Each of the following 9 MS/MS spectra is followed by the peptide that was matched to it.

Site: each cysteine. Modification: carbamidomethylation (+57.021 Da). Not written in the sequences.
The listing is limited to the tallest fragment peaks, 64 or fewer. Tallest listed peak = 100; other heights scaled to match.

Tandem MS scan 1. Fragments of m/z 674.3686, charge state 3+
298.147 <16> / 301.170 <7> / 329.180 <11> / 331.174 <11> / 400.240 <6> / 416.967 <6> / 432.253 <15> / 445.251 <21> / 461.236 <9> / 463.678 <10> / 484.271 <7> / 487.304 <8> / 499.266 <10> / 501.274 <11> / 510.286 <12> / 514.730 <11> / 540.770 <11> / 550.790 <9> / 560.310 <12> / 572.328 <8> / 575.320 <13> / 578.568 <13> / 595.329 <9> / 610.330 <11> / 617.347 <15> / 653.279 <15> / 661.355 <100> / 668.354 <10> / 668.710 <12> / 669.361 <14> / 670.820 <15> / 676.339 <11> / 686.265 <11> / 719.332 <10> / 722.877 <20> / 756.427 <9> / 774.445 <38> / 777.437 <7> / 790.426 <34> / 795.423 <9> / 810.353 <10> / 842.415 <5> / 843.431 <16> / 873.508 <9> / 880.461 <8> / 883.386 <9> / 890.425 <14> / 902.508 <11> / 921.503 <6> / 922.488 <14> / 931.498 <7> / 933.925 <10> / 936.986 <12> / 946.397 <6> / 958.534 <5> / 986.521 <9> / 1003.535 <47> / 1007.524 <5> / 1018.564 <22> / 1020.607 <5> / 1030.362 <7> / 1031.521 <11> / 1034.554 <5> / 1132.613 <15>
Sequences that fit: {"SKWIFQVNPFLTQVTGR": "near certain"}
Order not fixed by the main ion series: S1-Q6, V14-R17
Interpreted peaks: [(329.180, "TQV internal"), (432.253, "y4"), (445.251, "b7^2+"), (501.274, "y9-NH3^2+"), (550.790, "b9^2+"), (560.310, "y5"), (661.355, "y6"), (668.354, "precursor-H2O^3+"), (722.877, "b12-NH3^2+"), (756.427, "y7-H2O"), (774.445, "y7"), (790.426, "b6"), (795.423, "b13^2+"), (921.503, "y8"), (958.534, "y16-H2O^2+"), (986.521, "b8-NH3"), (1003.535, "b8"), (1018.564, "y9"), (1132.613, "y10")]

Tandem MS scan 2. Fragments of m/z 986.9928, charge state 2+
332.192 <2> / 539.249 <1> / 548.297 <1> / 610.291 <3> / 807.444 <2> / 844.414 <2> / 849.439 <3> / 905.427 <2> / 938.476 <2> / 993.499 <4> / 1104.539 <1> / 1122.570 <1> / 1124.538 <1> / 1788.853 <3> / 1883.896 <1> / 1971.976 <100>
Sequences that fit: {"LAFYDLQEADLDKEFR": "very likely"}
Order not fixed by the main ion series: L1-A2, Y4-D5, L6-Q7, A9-D10, L11-R16
Interpreted peaks: [(332.192, "b3"), (610.291, "b5"), (807.444, "y6"), (905.427, "y7-NH3"), (993.499, "y8"), (1104.539, "y9-H2O"), (1122.570, "y9"), (1788.853, "y14")]

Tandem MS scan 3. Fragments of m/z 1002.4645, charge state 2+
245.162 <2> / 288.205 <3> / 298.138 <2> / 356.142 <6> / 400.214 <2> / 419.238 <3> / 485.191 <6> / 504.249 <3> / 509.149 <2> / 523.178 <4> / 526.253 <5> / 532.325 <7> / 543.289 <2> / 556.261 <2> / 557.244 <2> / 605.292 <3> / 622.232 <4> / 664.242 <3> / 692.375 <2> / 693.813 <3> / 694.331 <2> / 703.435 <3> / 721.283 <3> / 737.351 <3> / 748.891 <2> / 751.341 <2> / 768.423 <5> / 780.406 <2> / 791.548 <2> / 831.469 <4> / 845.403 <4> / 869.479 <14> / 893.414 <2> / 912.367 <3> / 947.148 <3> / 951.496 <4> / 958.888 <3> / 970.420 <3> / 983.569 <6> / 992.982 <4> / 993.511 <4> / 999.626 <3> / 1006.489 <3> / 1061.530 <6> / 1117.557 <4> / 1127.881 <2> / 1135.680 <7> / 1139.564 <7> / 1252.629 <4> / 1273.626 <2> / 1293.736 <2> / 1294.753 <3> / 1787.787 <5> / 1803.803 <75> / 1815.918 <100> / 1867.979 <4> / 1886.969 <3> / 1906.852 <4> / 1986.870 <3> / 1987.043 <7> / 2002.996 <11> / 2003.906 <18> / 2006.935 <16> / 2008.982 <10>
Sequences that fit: {"VTPEEEEEDEDGIIMIR": "very likely"}
Order not fixed by the main ion series: V1-T2, P3-E5, D9-I13, I16-R17
Interpreted peaks: [(288.205, "y2"), (356.142, "PEE internal"), (419.238, "y3"), (485.191, "PEEE internal"), (532.325, "y4"), (556.261, "b5"), (1061.530, "y9"), (1803.803, "y15"), (2003.906, "precursor")]

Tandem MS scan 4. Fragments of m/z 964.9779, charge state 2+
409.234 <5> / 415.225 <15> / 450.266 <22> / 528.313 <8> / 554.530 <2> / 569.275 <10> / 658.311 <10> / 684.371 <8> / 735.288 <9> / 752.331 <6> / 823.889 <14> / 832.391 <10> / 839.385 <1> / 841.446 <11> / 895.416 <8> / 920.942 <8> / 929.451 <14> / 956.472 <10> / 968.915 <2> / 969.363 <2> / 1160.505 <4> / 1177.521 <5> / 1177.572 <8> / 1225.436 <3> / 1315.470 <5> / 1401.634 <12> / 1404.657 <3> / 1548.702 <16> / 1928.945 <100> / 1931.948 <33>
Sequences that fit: {"APVIFSHSSAYSLCPHR": "very likely"}
Order not fixed by the main ion series: P2-I4, S6-H7, S8-C14, P15-R17
Interpreted peaks: [(409.234, "y3"), (528.313, "b5"), (920.942, "y16-NH3^2+"), (929.451, "y16^2+"), (956.472, "precursor-NH3^2+"), (1160.505, "y10-NH3"), (1177.521, "y10"), (1401.634, "y12"), (1548.702, "y13"), (1928.945, "precursor")]

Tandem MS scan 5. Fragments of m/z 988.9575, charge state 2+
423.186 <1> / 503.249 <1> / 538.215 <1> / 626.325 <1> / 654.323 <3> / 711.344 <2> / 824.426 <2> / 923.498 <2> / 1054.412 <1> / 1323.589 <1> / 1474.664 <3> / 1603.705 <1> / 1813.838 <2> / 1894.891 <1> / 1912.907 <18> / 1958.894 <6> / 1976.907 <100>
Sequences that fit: {"YPIEHGIITNWDDM(+15.99)EK": "very likely"}
Order not fixed by the main ion series: P2-I3, H5-I8, T9-D12, M14-K16
Interpreted peaks: [(423.186, "y3"), (503.249, "b4"), (538.215, "y4"), (654.323, "b11-NH3^2+"), (711.344, "b12-H2O^2+"), (923.498, "b8"), (1054.412, "y8"), (1474.664, "y12"), (1603.705, "y13"), (1813.838, "y15"), (1976.907, "precursor")]

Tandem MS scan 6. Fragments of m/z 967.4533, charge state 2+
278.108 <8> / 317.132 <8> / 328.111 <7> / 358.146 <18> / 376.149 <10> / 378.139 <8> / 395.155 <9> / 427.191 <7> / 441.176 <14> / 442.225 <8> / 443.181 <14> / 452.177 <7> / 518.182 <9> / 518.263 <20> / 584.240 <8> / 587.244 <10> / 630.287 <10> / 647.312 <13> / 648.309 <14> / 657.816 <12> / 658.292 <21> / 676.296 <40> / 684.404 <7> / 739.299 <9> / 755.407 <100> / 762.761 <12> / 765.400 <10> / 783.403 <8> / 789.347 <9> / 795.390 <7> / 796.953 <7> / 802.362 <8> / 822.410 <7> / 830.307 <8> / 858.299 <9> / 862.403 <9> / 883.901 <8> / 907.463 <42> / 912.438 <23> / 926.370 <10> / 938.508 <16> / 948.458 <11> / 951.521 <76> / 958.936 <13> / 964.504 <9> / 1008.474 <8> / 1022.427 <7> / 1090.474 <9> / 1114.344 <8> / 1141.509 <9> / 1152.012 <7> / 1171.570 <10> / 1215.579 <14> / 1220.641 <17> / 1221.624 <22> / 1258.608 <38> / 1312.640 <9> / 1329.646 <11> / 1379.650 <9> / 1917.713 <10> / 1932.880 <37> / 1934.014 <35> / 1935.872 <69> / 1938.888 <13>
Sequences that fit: {"EM(+15.99)VTQASTYLFEASQGR": "very likely"}
Order not fixed by the main ion series: E1-V3, T4-Q5, T8-Y9, L10-F11, A13-R17
Interpreted peaks: [(358.146, "b3-H2O"), (376.149, "b3"), (518.263, "y5"), (587.244, "b5-H2O"), (630.287, "y6-NH3"), (647.312, "y6"), (658.292, "b6-H2O"), (676.296, "b6"), (907.463, "y8"), (958.936, "precursor-NH3^2+"), (1171.570, "y10"), (1258.608, "y11"), (1329.646, "y12")]

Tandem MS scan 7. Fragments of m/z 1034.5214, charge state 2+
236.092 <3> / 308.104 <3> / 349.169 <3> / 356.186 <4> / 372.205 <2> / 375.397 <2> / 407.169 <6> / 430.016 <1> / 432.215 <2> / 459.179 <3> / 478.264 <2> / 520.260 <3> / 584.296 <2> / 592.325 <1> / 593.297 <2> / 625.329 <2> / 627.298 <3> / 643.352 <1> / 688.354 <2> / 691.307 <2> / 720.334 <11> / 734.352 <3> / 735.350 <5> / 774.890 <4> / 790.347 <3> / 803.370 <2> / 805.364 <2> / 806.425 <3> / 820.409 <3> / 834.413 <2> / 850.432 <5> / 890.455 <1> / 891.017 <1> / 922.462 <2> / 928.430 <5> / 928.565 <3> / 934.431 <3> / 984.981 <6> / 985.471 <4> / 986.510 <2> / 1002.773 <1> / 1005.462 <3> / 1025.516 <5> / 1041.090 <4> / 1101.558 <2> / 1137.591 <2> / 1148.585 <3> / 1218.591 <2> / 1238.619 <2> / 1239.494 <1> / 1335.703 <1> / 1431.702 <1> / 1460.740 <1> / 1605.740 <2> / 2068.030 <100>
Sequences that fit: {"VICFVDVSTLNVEDKDSK": "very likely"}
Order not fixed by the main ion series: C3-F4, V5-D6, V7-S8, T9-L10, V12-K15, D16-K18
Interpreted peaks: [(349.169, "y3"), (520.260, "b4"), (734.352, "b6"), (774.890, "y14^2+"), (803.370, "y7-NH3"), (820.409, "y7"), (928.430, "y16^2+"), (934.431, "y8"), (984.981, "y17^2+"), (1025.516, "precursor-H2O^2+"), (1148.585, "y10"), (1218.591, "y11-NH3"), (1431.702, "y13-H2O"), (2068.030, "precursor")]

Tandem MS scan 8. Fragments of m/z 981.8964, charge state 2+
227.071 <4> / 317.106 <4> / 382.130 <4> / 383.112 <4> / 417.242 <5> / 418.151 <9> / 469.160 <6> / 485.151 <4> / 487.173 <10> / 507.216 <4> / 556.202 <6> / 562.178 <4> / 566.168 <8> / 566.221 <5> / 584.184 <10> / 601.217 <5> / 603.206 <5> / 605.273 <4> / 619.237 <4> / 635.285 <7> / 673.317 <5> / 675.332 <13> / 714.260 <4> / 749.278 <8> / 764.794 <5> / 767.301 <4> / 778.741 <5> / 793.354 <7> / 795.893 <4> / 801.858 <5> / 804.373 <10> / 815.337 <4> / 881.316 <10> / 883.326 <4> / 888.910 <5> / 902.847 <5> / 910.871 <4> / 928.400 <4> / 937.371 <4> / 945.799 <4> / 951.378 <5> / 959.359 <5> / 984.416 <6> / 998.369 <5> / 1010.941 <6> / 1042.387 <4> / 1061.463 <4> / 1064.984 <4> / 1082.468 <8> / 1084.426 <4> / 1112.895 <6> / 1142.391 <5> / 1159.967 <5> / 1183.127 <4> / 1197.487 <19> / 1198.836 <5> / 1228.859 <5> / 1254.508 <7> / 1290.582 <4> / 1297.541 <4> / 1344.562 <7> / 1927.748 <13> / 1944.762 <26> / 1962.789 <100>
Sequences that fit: {"GSGDTSNFDDYEEEEIR": "near certain"}
Order not fixed by the main ion series: G1-D4, S6-N7, D10-Y11, E15-R17
Interpreted peaks: [(317.106, "b4"), (417.242, "y3"), (418.151, "b5"), (487.173, "b6-H2O"), (601.217, "b7-H2O"), (619.237, "b7"), (675.332, "y5"), (749.278, "b8-NH3"), (764.794, "y12-NH3^2+"), (804.373, "y6"), (815.337, "y13-NH3^2+"), (881.316, "b9"), (1082.468, "y8"), (1142.391, "b11-NH3"), (1197.487, "y9"), (1344.562, "y10"), (1962.789, "precursor")]

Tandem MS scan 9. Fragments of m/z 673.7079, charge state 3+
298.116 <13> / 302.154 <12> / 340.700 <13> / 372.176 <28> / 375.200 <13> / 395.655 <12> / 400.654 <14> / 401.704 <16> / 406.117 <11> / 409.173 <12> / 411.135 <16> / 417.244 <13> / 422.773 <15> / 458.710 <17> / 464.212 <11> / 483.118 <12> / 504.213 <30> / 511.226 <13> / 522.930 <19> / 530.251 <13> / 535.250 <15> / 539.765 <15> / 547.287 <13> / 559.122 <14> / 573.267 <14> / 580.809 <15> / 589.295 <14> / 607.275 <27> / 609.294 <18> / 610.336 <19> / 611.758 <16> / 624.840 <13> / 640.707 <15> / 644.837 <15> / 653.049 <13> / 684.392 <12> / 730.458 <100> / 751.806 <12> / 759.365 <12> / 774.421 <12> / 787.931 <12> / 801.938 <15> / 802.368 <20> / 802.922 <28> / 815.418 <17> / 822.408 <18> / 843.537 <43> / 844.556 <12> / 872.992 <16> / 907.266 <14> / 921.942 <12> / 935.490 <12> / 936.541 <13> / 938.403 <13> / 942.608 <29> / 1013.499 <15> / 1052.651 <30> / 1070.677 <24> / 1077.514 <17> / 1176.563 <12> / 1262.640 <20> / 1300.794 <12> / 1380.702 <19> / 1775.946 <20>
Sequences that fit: {"M(+15.99)KVACITEQVLTLVNKR": "very likely"}
Order not fixed by the main ion series: K2-V3, A4-E8, T12-V14, N15-R17
Interpreted peaks: [(375.200, "b3"), (401.704, "b7-H2O^2+"), (504.213, "CITE internal"), (530.251, "b9-H2O^2+"), (730.458, "y6"), (801.938, "b14^2+"), (843.537, "y7"), (936.541, "y16^2+"), (942.608, "y8"), (1052.651, "y9-H2O"), (1070.677, "y9"), (1077.514, "b9"), (1176.563, "b10")]

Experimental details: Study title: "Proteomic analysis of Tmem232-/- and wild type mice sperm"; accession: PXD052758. This one is from Mus musculus. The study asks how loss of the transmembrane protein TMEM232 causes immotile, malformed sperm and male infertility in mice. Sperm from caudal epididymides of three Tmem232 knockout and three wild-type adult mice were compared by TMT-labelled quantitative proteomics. Sperm lysed in 8 M urea with protease inhibitors, sonicated, BCA-quantified, trypsin-digested, TMT-labelled; UPLC coupled to timsTOF Pro; MaxQuant search against UniProt mouse. Cleaved with trypsin. Note that the instrument was timsTOF Pro. Fragment peaks have been charge-reduced to 1+ wherever their charge could be determined.